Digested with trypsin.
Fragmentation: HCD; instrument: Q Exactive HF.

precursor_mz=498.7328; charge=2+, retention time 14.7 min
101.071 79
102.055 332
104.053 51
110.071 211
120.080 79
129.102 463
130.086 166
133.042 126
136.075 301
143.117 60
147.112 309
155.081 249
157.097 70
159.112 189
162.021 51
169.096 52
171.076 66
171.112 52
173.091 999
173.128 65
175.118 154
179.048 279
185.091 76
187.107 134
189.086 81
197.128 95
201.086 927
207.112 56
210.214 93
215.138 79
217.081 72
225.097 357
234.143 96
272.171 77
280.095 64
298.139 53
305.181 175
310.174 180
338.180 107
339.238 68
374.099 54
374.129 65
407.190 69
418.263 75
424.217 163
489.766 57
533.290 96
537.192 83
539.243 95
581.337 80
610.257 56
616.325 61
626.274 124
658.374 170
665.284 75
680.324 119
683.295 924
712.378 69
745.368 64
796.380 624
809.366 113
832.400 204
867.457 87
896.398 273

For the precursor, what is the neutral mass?
995.451 Da, obtained as 2 × (m/z − 1.00728).

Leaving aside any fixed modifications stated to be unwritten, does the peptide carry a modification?
No, nothing to report.

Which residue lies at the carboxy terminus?
Lysine, K.

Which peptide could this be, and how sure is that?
{"AELGSDNYK": 0.99}

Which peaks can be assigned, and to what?
102.06 imm E, 129.10 y1-H2O+, 130.09 y1-NH3+, 136.08 imm Y, 143.12 internal-LG-CO, 147.11 y1+, 171.11 internal-LG, 173.09 a2+, 201.09 b2+, 310.17 y2+, 374.13 internal-GSDN, 407.19 y3-NH3+, 424.22 y3+, 539.24 y4+, 626.27 y5+, 665.28 y6-H2O+, 683.30 y6+, 796.38 y7+

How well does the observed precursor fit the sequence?
That is an error of -5.0 ppm, since the calculated m/z is 498.7353.

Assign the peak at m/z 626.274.
Peak at m/z 626.274, assigned y5+: the last 5 residues (SDNYK), charge 1+.

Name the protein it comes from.
Succinate dehydrogenase [ubiquinone] iron-sulfur subunit, mitochondrial (LOC116303256, A0A6P8IP57, Actinia tenebrosa), residues 233 to 241.

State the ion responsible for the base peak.
m/z: 173.091 | Ion: a2+ | Description: the first 2 residues (AE), charge 1+, minus CO